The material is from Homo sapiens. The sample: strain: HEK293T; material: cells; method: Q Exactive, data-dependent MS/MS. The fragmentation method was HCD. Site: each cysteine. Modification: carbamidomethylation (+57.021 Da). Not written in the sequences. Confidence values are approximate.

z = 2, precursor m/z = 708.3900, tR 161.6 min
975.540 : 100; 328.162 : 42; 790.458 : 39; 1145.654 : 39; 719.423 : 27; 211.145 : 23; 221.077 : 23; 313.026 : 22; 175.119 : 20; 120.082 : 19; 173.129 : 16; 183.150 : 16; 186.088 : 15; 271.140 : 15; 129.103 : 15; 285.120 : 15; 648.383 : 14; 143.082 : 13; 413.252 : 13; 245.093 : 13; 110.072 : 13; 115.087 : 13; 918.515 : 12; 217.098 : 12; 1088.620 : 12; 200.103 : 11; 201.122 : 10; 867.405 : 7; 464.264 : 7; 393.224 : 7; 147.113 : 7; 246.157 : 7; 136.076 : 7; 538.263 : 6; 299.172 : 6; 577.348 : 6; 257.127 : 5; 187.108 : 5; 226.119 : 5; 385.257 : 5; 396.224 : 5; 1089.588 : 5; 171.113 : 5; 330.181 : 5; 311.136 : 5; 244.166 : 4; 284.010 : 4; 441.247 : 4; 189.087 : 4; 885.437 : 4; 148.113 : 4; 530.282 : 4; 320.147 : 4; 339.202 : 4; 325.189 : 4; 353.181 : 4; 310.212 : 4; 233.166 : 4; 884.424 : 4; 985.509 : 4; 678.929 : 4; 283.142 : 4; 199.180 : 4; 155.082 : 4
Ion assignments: {"175.119": "y1 +R", "246.157": "y2 +A", "393.224": "y3 +F", "464.264": "y4 +A", "577.348": "y5 +L", "648.383": "y6 +A", "719.423": "y7 +A", "790.458": "y8 +A", "918.515": "y9 +Q", "975.540": "y10 +G", "1088.620": "y11 +I", "1145.654": "y12 +G", "143.082": "b2 +AA", "271.140": "b3 +Q", "328.162": "b4 +G", "441.247": "b5 +I", "311.136": "b4-NH3", "115.087": "a2", "413.252": "a5", "171.113": "int(GI)", "186.088": "int(QG)", "200.103": "int(AQ)", "257.127": "int(AQG)", "299.172": "int(QGI)", "120.082": "imm(F)"}
Peptide call: AAQGIGQAAALAFAR (99%)
Modifications: none | Molecular formula: C62H102N20O18 | Theoretical neutral mass: 1414.7681 Da | Matched intensity: 60% | Protein match: Dehydrogenase/reductase SDR family member 6 (BDH2, Q9BUT1) | Precursor neutral mass: 1414.765 Da | Residues whose order the peaks leave open: none